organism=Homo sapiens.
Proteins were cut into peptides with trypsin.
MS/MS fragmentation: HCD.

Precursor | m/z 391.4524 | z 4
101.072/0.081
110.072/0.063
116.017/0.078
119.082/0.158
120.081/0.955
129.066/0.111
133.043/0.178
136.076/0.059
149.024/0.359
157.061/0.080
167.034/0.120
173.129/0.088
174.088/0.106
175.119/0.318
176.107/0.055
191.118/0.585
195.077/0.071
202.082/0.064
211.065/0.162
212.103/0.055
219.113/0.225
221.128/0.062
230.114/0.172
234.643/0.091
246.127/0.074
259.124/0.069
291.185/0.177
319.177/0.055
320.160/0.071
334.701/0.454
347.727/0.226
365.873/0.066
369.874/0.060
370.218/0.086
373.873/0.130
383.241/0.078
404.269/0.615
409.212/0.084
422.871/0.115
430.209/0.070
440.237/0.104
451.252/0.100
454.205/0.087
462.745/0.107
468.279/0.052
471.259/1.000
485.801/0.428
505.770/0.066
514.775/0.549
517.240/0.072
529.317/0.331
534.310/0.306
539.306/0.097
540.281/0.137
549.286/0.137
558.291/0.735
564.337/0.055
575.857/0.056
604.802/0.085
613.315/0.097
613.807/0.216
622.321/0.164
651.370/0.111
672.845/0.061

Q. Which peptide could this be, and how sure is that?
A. AFTQSSC[+57.0215]LSIHRR - very strong

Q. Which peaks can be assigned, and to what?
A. [(175.119, "y1"), (468.279, "y3"), (234.643, "y3^2"), (291.185, "y4^2"), (334.701, "y5^2"), (471.259, "y7^2"), (514.775, "y8^2"), (558.291, "y9^2"), (622.321, "y10^2"), (672.845, "y11^2"), (219.113, "b2"), (320.160, "b3"), (451.252, "y3-NH3"), (564.337, "y4-NH3"), (651.370, "y5-NH3"), (462.745, "y7-NH3^2"), (505.770, "y8-H2O^2"), (549.286, "y9-H2O^2"), (613.315, "y10-H2O^2"), (613.807, "y10-NH3^2"), (430.209, "b4-H2O"), (517.240, "b5-H2O"), (191.118, "a2"), (212.103, "internal-TQ-H2O"), (230.114, "internal-TQ"), (101.072, "immonium Q"), (110.072, "immonium H"), (120.081, "immonium F"), (133.043, "immonium C(cam)")]

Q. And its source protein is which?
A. Zinc finger protein 473 (ZNF473, Q8WTR7), residues 766 to 778.

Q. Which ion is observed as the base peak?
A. The peak at m/z 471.259 is y7^2: the last 7 residues (CLSIHRR), charge 2+.

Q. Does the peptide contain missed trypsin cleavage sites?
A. Missed sites: 1, after R12.